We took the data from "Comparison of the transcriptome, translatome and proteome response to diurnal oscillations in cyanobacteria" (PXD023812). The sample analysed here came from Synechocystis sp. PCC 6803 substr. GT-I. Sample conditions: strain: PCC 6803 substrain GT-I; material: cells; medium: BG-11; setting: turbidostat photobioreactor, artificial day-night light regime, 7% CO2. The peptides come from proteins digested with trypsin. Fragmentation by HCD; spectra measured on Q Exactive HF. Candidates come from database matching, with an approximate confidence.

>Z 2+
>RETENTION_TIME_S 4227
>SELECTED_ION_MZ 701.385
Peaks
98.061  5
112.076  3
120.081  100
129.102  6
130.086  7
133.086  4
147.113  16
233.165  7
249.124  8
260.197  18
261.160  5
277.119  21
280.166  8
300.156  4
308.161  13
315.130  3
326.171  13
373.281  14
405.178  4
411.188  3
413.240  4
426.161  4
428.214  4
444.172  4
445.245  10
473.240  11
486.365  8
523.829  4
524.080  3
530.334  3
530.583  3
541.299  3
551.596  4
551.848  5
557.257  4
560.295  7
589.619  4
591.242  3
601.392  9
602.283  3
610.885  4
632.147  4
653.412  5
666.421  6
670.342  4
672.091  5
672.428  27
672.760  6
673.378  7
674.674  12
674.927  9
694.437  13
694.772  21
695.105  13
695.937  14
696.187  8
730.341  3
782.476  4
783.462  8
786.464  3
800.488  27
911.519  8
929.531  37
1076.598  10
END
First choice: [Gln->pyro-Glu]-QTLFEQADIILK
Chance of being right: 99%
Other candidates: none
Modified residues: cyclisation to pyroglutamate on the N-terminus | Formula: C65H104N14O20 | Theoretical neutral mass: 1400.7551 Da | Intensity explained: 67% | Bonds covered: 9 of 11 | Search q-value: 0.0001 | Taxon: Synechocystis sp.
Peak assignments: 120.08: imm F | 929.53: y8 | 672.43: y6 | 800.49: y7 | 277.12: internal-FE | 260.20: y2 | 147.11: y1 | 373.28: y3 | 308.16: b3-H2O | 326.17: b3 | 473.24: b4 | 445.25: a4 | 1076.60: y9 | 601.39: y5 | 249.12: internal-FE-CO | 783.46: y7-NH3 | 911.52: y8-H2O | 486.37: y4 | 233.17: internal-LF-CO | 130.09: y1-NH3 | 129.10: y1-H2O | 261.16: internal-LF | 405.18: internal-FEQ | 428.21: internal-QADI | 300.16: internal-ADI | 444.17: internal-EQAD | 413.24: internal-ADII | 782.48: y7-H2O | 730.34: b6 | 602.28: b5 | 315.13: internal-QAD